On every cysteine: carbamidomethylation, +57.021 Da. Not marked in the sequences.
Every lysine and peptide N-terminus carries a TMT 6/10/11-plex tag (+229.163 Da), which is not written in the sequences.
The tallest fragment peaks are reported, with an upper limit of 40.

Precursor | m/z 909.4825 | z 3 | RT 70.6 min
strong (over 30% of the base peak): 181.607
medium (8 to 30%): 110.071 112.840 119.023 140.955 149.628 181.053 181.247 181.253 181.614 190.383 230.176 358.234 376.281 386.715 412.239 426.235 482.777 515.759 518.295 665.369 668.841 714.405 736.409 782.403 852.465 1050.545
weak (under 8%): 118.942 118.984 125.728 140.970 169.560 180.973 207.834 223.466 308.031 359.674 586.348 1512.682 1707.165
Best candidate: QIDQHIADGELNLWQASSDK (0.99)
Calculated mass: 2725.4077 Da
Share of listed intensity explained: 32%
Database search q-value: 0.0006
Protein: L-glyceraldehyde 3-phosphate reductase (gpr, Q8X529)
Taxon: Escherichia coli
Residues the ladder does not order: I2-D3, D8-E10, L11-N12, W14-Q15, S17-D19
Peak identities:
b5 2+: 426.235
b10 2+: 668.841
b6 2+: 482.777
b4: 714.405
y1: 376.281
y5: 736.409
b7 2+: 518.295
y4: 665.369
b12 2+: 782.403
immonium H: 110.071
y7: 1050.545
b1: 358.234
b3: 586.348

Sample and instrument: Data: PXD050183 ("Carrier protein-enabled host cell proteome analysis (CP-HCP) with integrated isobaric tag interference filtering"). Sample: Escherichia coli. DH5-alpha E. coli grown in LB, lysed, trypsin-digested, TMT-labelled and multiplexed with varying carrier proteome and BSA; analysed on Orbitrap Fusion by data-dependent MS2 or SPS-MS3 with real-time search. Conditions of this sample: strain: DH5-alpha; material: cell lysate digest; medium: LB broth. Proteins were subjected to digestion with trypsin. Fragmentation by HCD; spectra measured on Orbitrap Fusion.